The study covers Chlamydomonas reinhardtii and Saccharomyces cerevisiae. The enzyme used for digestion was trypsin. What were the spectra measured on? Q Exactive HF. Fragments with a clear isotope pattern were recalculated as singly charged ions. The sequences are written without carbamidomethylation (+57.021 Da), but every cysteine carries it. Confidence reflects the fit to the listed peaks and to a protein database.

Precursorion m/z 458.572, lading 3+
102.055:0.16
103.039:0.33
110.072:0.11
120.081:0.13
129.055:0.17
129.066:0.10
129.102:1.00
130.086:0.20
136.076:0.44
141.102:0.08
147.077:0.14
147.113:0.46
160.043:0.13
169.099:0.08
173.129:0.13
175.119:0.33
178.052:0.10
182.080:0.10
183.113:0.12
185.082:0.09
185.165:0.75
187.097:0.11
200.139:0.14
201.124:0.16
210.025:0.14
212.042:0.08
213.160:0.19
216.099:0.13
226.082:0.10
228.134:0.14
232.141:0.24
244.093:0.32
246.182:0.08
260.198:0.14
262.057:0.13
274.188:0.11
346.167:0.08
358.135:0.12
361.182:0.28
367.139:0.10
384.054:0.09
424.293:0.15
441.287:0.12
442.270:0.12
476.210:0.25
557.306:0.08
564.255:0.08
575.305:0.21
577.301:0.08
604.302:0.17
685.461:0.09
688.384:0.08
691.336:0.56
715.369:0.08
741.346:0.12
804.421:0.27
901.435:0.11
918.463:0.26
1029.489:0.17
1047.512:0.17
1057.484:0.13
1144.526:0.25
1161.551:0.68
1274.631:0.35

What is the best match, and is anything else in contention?
1. VLNENLSKDEGR [99%]

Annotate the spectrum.
  102.055 E immonium
  173.129 int LS-CO
  175.119 y1
  183.113 int LS-H2O
  185.165 a2
  200.139 int LN-CO
  201.124 int LS
  213.160 b2
  216.099 int NE-CO
  226.082 int NE-H2O
  228.134 int LN
  232.141 y2
  244.093 int NE
  358.135 int NEN
  361.182 y3
  476.210 y4
  604.302 y5
  691.336 y6
  804.421 y7
  901.435 y8-NH3
  918.463 y8
  1029.489 y9-H2O
  1047.512 y9
  1144.526 y10-NH3
  1161.551 y10
  1274.631 y11

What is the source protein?
Protein TOM71 (TOM71, P38825, Saccharomyces cerevisiae), residues 247 to 258.

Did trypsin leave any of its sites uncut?
The chain stayed uncut after K8, which makes 1.

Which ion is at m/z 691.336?
Assignment for m/z 691.336: y6, i.e. the last 6 residues (SKDEGR), charge 1+.